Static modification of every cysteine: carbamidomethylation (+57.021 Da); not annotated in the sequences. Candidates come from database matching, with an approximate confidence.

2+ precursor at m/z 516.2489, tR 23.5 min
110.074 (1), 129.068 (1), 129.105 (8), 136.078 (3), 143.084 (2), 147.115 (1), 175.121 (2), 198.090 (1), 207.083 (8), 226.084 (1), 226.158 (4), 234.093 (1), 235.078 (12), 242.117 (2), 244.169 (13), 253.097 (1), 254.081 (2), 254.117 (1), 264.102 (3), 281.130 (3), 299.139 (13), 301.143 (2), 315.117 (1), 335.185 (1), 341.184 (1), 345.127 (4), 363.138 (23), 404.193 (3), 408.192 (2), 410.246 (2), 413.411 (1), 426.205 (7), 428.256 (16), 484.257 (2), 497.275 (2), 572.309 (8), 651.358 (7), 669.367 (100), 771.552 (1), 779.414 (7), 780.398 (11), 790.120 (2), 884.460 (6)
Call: M[+15.9949]SQPGSPSPK (99%)
Modified residues: oxidation on M1
Molecular formula: C42H70N12O16S
Theoretical neutral mass: 1030.4753 Da
Precursor mass error: +7.7 ppm
Bond coverage: 7 of 9
Precursor neutral mass: 1030.483 Da
Peak assignments:
mz,ion
147.115,y1+
244.169,y2+
428.256,y4+
572.309,y6+
669.367,y7+
335.185,y7++
884.460,y9+
235.078,b2+
363.138,b3+
129.105,y1-H2O+
226.158,y2-H2O+
410.246,y4-H2O+
497.275,y5-H2O+
651.358,y7-H2O+
779.414,y8-H2O+
780.398,y8-NH3+
299.139,b3-CH4SO+
345.127,b3-H2O+
207.083,a2+
242.117,PGS internal
426.205,PGSPS internal

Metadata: The sample derives from Homo sapiens. Cleaved with trypsin. Ions fragmented via HCD.